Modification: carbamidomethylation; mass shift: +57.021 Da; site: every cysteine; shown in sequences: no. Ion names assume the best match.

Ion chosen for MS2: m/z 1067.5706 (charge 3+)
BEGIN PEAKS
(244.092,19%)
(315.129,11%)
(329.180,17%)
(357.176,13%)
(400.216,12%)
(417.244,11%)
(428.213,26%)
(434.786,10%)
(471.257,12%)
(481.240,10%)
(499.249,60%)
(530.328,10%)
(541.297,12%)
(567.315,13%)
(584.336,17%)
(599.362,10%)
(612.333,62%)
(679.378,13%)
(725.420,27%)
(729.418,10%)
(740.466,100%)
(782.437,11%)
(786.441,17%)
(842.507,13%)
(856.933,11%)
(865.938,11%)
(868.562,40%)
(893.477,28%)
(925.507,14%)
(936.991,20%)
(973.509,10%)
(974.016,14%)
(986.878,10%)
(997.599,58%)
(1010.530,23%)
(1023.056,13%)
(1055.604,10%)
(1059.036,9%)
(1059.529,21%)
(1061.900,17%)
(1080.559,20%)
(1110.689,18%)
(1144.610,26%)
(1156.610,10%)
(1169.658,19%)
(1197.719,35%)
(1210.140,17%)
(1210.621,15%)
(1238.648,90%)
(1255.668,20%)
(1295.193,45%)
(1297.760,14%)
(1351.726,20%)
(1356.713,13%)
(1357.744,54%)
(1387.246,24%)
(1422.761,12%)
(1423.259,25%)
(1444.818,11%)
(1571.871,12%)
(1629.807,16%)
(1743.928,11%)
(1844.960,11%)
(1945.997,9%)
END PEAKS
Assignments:
* 740.466 = y6+
* 1238.648 = y22++
* 612.333 = b7+
* 499.249 = b6+
* 997.599 = y8+
* 1357.744 = y11+
* 1295.193 = y23++
* 868.562 = y7+
* 1197.719 = y10+
* 725.420 = b8+
* 1144.610 = y20++
* 428.213 = b5+
* 1423.259 = y26++ isotope
* 1387.246 = y25++
* 1351.726 = y24++
* 1080.559 = y19++
* 1255.668 = b13+
* 244.092 = b3+
* 1110.689 = y9+
* 786.441 = y13++
* 584.336 = a7+
* 1210.140 = y21++
* 329.180 = a4+
* 1061.900 = prec-NH3+++
* 1629.807 = b17+
* 974.016 = y17++ isotope
* 679.378 = y11++
* 357.176 = b4+
* 1356.713 = b14+
* 1023.056 = y18++
* 400.216 = y3-NH3+
* 471.257 = a6+
* 1571.871 = y13+
* 1422.761 = y26++
* 417.244 = y3+
* 1743.928 = y15+
* 865.938 = b18++
* 856.933 = b18-H2O++
* 1844.960 = y16+
* 782.437 = b9+
* 481.240 = b6-H2O+
* 530.328 = y4+
* 973.509 = y17++
* 434.786 = y7++
* 1156.610 = b12+
* 599.362 = y10++
* 1945.997 = y17+
Ranked matches:
1. AGDIAALIGMKDVTTGDTLCSIEKPIILER, high, 99%
Calculated monoisotopic mass: 3199.6832 Da; Error: +2.1 ppm; Backbone bonds with an ion: 23 of 29; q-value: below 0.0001; From protein: Elongation factor G 1 (fusA, Q9HWD2); Location: 379-408; Protein's organism: Pseudomonas aeruginosa

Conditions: Species: Pseudomonas aeruginosa PAO1. Recorded for this sample: strain: PAO1; material: cell lysate; medium: iron-starvation medium. Proteins were cut into peptides with trypsin. The instrument was Q Exactive.